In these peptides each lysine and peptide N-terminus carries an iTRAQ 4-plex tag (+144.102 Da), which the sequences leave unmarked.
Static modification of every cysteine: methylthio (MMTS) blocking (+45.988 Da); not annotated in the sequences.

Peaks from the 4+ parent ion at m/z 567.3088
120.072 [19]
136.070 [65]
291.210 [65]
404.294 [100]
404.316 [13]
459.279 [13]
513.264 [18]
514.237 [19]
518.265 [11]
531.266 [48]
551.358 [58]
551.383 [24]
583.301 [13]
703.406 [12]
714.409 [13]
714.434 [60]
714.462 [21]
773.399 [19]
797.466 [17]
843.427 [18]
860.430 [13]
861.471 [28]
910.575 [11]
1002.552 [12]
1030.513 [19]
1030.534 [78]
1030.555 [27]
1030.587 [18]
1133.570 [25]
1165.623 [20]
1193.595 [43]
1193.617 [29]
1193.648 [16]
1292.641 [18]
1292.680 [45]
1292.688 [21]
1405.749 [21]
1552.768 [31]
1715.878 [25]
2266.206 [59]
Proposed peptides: {"RDDLESLGYVLM(+15.99)YFLK": 0.99}
PTMs: oxidation on M12
Chemical formula: C99[13C]6H164N22[15N]2O29S
Monoisotopic mass: 2265.1959 Da
Explained intensity: 59%
Bond coverage: 11 of 15
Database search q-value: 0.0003
Protein: Casein kinase 1-like protein 7 (CKL7, Q9FFH8)
Protein positions: 193-208
Observed mass: 2265.206 Da
Order not shown by the fragments: R1-D3, L4-E5, L7-G8
Matched peaks: [(291.21, "y1"), (404.29, "y2"), (513.26, "b3-H2O"), (514.24, "b3-NH3"), (531.27, "b3"), (551.36, "y3"), (714.43, "y4"), (773.40, "b5"), (797.47, "y5-CH4SO"), (860.43, "b6"), (861.47, "y5"), (1030.53, "b8"), (1193.60, "b9"), (1292.64, "b10"), (1405.75, "b11"), (1552.77, "b12"), (2266.21, "precursor")]

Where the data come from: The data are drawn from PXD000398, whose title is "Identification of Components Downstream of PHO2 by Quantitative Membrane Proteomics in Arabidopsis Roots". Sample from Arabidopsis thaliana. Sample details: material: root; fraction: SCX fraction 48. The digesting enzyme was trypsin. Note that the instrument was TripleTOF 5600.